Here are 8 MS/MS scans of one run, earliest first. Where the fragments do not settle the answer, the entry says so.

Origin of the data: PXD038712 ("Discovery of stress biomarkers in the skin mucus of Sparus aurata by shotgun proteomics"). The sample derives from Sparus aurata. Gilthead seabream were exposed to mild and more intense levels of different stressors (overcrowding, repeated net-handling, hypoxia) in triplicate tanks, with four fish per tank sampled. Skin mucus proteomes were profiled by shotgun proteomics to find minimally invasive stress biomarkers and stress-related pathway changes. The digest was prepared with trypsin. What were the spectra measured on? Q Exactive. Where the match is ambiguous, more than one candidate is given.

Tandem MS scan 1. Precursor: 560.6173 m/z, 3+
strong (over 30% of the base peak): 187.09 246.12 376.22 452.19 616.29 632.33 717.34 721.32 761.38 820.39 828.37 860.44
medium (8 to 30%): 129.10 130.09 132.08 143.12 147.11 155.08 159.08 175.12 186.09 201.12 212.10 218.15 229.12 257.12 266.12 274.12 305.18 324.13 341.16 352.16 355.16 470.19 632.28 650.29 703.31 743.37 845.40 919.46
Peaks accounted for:
- 147.11: y1 +K
- 218.15: y2 +A
- 305.18: y3 +S
- 376.22: y4 +A
- 632.33: y7 +AGQ
- 761.38: y8 +E
- 860.44: y9 +V
- 324.13: b3 +DAH
- 452.19: b4 +Q
- 650.29: b6 +PT
- 721.32: b7 +A
- 820.39: b8 +V
- 919.46: b9 +V
- 129.10: y1-H2O
- 130.09: y1-NH3
- 201.12: y2-NH3
- 743.37: y8-H2O
- 632.28: b6-H2O
- 703.31: b7-H2O
- 352.16: b7-H2O 2+
- 159.08: a2
- 186.09: internal GQ
- 229.12: internal VE
- 257.12: internal AGQ
- 266.12: internal HQ
Call: DAHQPTAVVEAGQASAK
Certainty: 0.90
Could also be: none in contention
PTMs: none | Calculated mass: 1678.8275 Da | Mass error: +1.6 ppm | Explained intensity: 70%

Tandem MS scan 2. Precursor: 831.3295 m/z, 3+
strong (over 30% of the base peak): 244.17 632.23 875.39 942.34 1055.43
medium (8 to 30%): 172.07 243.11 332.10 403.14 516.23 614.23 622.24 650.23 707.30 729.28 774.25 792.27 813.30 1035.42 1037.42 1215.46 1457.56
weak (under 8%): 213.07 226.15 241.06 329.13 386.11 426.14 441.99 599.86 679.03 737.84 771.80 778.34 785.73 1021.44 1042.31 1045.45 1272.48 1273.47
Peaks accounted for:
- 244.17: y2 +PK
- 707.30: y6
- 778.34: y7 +A
- 875.39: y8 +P
- 1035.42: y9 +C(+57.02)
- 241.06: b2 +C(+39.99)P
- 426.14: b4 +AN
- 650.23: b6 +SH
- 813.30: b7 +Y
- 942.34: b8 +E
- 1055.43: b9 +L
- 1215.46: b10 +C(+57.02)
- 1272.48: b11 +G
- 1457.56: b13 +NA
- 729.28: b13 2+
- 226.15: y2-H2O
- 1037.42: b9-H2O
- 213.07: a2
- 622.24: a6
- 172.07: internal GN
- 243.11: internal GNA
- 329.13: internal AC(+57.02)P
- 332.10: internal C(+57.02)GN
- 403.14: internal C(+57.02)GNA
- 632.23: internal PATC(+57.02)SD
- 1273.47: b11 isotope
Call: C(+39.99)PANSHYELC(+57.02)GNAC(+57.02)PATC(+57.02)SDPK
Certainty: 0.75
Could also be: none in contention

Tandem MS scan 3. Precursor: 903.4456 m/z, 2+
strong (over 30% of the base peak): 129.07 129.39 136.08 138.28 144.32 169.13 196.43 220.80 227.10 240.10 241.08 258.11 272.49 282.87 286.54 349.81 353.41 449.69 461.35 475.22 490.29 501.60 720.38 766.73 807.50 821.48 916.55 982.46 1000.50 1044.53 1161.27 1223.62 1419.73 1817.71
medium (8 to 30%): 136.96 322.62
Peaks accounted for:
- 490.29: y4
- 720.38: y6 +TE
- 982.46: y8 +FD
- 1223.62: y11 +GAI
- 1419.73: y13 +PV
- 258.11: b2 +EQ
- 240.10: b2-H2O
- 241.08: b2-NH3
Call: EQEPVGAIFDTETLEK
Certainty: 0.90
Could also be: none in contention
PTMs: none | Calculated mass: 1804.8731 Da | Mass error: +2.0 ppm | Explained intensity: 34% | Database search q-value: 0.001 | Organism: Sparus aurata | Termini: one end was not made by the enzyme

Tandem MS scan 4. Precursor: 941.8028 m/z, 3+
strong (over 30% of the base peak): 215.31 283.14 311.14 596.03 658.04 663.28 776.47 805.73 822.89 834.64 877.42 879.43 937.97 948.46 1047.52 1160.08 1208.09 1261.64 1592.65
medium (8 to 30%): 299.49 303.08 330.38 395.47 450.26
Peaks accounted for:
- 663.28: y6
- 877.42: y8 +TL
- 948.46: y9 +A
- 1047.52: y10 +V
- 937.97: b17 2+
- 822.89: b15-H2O 2+
- 879.43: b16-H2O 2+
Call: KPGMTRDDLFNTNATIVATLADAC(+57.02)AR via the M+1 peak
Certainty: 0.60
Could also be: none in contention

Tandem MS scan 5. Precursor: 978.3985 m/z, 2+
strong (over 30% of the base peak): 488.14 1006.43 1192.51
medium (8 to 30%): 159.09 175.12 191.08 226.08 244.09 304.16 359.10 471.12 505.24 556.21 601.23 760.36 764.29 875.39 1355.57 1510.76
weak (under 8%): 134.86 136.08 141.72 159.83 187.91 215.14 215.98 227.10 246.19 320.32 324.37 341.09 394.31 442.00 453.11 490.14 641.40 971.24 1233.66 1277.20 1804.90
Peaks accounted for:
- 175.12: y1 +R
- 304.16: y2 +E
- 760.36: y6
- 875.39: y7 +D
- 1006.43: y8 +M
- 1192.51: y9 +W
- 1355.57: y10 +Y
- 359.10: b3 +C(+57.02)TN(-17.03)
- 488.14: b4 +E
- 601.23: b5 +L
- 764.29: b6 +Y
- 341.09: b3-H2O
- 471.12: b4-NH3
- 244.09: internal DQ
- 136.08: Y immonium
- 159.09: W immonium
Call: C(+57.02)TN(-17.03)ELYWMDQQAEER
Certainty: 0.75
Could also be: none in contention

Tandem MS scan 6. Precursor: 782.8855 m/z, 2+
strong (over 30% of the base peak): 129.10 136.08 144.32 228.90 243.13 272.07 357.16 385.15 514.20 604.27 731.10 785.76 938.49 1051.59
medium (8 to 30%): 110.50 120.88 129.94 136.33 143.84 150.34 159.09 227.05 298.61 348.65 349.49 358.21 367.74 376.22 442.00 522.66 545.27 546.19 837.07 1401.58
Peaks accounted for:
- 376.22: y3 +QTK
- 938.49: y8
- 272.07: b2 +C(+57.02)Q(-17.03)
- 385.15: b3 +L
- 514.20: b4 +E
- 129.10: y1-H2O
- 358.21: y3-H2O
- 357.16: a3
Call: C(+57.02)Q(-17.03)LEISFNTLQTK
Certainty: 0.40
Could also be: none in contention

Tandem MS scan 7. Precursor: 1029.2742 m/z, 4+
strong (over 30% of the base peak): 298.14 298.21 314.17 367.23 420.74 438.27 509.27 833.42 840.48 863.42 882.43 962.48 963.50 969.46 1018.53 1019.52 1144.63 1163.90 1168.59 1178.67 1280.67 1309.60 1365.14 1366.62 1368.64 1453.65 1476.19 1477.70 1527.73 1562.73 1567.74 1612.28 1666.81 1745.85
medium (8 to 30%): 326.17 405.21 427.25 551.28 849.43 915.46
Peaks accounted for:
- 509.27: y5
- 882.43: y8 +PFE
- 969.46: y9 +S
- 1309.60: y12 +PQD
- 1366.62: y13 +G
- 1453.65: y14 +S
- 1476.19: y27 2+
- 1163.90: y33 3+
- 298.21: b3 +LIA
- 427.25: b4 +E
- 298.14: internal AEP
- 314.17: internal IAE
- 326.17: internal EPV
- 367.23: internal VPGI
- 438.27: internal PGIVA
Call: LIAEPVPGIVATPDEGNARYFHVVISGPQDSPFEGGTFK via the M+2 peak
Certainty: 0.45
Could also be: LIAEPVPGIVATPDEGN(+0.98)ARYFHVVISGPQDSPFEGGTFK via the M+1 peak, probability 0.45
The extra dalton could be deamidation or an isotope peak.

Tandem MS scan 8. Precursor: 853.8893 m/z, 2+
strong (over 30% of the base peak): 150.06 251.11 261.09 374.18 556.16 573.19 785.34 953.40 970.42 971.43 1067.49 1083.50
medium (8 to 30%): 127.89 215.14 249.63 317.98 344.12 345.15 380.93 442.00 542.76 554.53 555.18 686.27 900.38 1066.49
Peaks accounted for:
- 150.06: y1 +M
- 251.11: y2 +T
- 344.12: b3 +N(+0.98)NN
- 573.19: b5 +ND
- 686.27: b6 +I
- 785.34: b7 +V
- 970.42: b9 +NA
- 1083.50: b10 +I
- 555.18: b5-H2O
- 556.16: b5-NH3
- 953.40: b9-NH3
- 215.14: internal LT
- 261.09: internal ME
- 374.18: internal IME
- 971.43: b9 isotope
Call: N(+0.98)NNNDIVNAIMELTM
Certainty: 0.45
Could also be: NN(+0.98)NNDIVNAIMELTM, probability 0.25; NNN(+0.98)NDIVNAIMELTM, probability 0.25
Same sequence; the site is what is uncertain.
Organism: Sparus aurata